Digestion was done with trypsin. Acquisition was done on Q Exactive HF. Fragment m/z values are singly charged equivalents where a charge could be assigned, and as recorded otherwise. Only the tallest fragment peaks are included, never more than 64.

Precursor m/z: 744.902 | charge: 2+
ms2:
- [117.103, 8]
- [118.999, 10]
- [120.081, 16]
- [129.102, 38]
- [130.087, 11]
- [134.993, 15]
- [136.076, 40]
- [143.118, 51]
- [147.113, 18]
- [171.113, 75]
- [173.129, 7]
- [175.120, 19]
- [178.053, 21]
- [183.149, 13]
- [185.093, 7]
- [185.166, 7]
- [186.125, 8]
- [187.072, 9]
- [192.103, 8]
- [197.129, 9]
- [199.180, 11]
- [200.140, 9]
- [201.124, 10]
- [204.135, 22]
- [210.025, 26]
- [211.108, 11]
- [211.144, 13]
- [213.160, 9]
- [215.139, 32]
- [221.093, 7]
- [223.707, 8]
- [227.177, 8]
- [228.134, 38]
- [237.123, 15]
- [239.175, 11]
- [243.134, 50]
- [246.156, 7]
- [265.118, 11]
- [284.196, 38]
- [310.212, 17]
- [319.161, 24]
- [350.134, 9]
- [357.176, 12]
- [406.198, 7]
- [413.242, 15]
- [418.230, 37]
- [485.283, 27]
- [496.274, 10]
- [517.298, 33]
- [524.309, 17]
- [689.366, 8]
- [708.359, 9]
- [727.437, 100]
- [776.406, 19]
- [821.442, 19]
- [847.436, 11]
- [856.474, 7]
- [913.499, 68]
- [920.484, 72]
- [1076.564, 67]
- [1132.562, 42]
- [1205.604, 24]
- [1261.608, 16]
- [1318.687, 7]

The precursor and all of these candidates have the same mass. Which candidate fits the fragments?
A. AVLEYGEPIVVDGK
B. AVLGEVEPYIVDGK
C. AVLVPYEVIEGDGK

AVLEYGEPIVVDGK, candidate A.

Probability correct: 99%
Assignments: y1-H2O 129.102, y1-NH3 130.087, Imm-Y 136.076, a2 143.118, y1 147.113, b2 171.113, int PI-CO 183.149, int VL-CO 185.166, y2-H2O 186.125, int GE 187.072, y2 204.135, int PI 211.144, int VL 213.160, int LE-CO 215.139, int YG 221.093, int LE 243.134, b3 284.196, int PIV 310.212, y3 319.161, int EYG 350.134, int LEY 406.198, b4 413.242, y4 418.230, y5 517.298, int PIVVD 524.309, y7 727.437, y8 856.474, y9 913.499, y10 1076.564, y11 1205.604, y12 1318.687